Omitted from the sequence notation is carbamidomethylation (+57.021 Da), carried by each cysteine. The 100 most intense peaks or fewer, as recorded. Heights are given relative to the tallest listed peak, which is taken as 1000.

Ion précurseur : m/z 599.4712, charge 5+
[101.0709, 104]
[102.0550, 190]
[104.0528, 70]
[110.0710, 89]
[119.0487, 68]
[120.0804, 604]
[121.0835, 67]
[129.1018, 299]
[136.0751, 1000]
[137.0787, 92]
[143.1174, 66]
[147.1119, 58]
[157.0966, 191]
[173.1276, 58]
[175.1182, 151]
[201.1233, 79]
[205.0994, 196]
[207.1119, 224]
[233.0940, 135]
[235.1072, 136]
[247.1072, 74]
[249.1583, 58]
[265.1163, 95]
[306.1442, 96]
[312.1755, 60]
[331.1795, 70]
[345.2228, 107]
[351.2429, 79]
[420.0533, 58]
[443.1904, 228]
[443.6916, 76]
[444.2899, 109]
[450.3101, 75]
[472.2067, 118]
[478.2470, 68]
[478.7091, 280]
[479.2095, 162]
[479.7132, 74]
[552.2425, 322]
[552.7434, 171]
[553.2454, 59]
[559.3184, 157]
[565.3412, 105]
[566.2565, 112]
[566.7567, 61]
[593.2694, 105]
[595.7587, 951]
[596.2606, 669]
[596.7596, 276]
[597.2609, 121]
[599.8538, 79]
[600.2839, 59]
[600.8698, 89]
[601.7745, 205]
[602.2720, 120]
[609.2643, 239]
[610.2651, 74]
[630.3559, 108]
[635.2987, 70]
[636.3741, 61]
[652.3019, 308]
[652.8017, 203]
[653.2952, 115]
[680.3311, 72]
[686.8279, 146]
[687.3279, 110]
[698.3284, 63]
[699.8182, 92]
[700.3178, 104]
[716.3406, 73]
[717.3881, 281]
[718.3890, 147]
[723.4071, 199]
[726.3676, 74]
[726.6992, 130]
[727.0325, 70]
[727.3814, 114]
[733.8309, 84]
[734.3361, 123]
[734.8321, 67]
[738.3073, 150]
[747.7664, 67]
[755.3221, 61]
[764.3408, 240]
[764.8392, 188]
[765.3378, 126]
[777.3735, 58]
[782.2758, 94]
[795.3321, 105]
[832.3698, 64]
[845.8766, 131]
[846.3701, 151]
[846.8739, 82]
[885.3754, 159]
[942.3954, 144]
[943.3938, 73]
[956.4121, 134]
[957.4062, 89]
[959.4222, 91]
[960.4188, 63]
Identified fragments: 175.1182 (y1) | 312.1755 (y2) | 472.2067 (y3) | 609.2643 (y4) | 738.3073 (y5) | 885.3754 (y6) | 443.1904 (y6 2+) | 956.4121 (y7) | 478.7091 (y7 2+) | 552.2425 (y8 2+) | 595.7587 (y9 2+) | 652.3019 (y10 2+) | 733.8309 (y11 2+) | 331.1795 (b3) | 478.2470 (b4) | 593.2694 (b5) | 795.3321 (b7) | 942.3954 (b8) | 635.2987 (b11 2+) | 699.8182 (b12 2+) | 764.3408 (b13 2+) | 845.8766 (b14 2+) | 173.1276 (LS-CO internal) | 201.1233 (LS internal) | 207.1119 (SF-CO internal) | 235.1072 (SF internal) | 306.1442 (SFA internal) | 101.0709 (immonium Q) | 102.0550 (immonium E) | 104.0528 (immonium M) | 110.0710 (immonium H) | 120.0804 (immonium F) | 136.0751 (immonium Y) | 121.0835 (immonium F M+1) | 137.0787 (immonium Y M+1) | 443.6916 (y6 2+ M+1) | 479.2095 (y7 2+ M+1) | 479.7132 (y7 2+ M+2) | 552.7434 (y8 2+ M+1) | 553.2454 (y8 2+ M+2) | 596.2606 (y9 2+ M+1) | 596.7596 (y9 2+ M+2) | 597.2609 (y9 2+ M+3) | 610.2651 (y4 M+1) | 652.8017 (y10 2+ M+1) | 700.3178 (b12 2+ M+1) | 734.3361 (y11 2+ M+1) | 734.8321 (y11 2+ M+2) | 764.8392 (b13 2+ M+1) | 765.3378 (b13 2+ M+2) | 943.3938 (b8 M+1)
Likeliest peptide: KAMFDSDFKQAEEYLSFAFEHCHR
Chance of being right: 0.99
Other possibilities: none in contention
Modified residues: only the fixed ones; Chemical formula: C134H189N35O40S2; Intensity explained: 65%; Bond coverage: 18 of 23; Protein: PCI domain-containing protein 2 (PCID2, Q5JVF3); Taxon: Homo sapiens; Neutral mass: 2992.320 Da; Order taken from the database: K1-M3, S6-D7, K9-A11

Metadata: The analysed material came from Homo sapiens. Experimental condition: extract: whole proteome; method: triplex SILAC (light/medium/heavy), basic reversed-phase fractionation, Q Exactive; silac mix: light lenalidomide 1 uM, medium lenalidomide 10 uM, heavy DMSO; fraction: 18. Protease: trypsin. For these spectra the fragmentation method was HCD.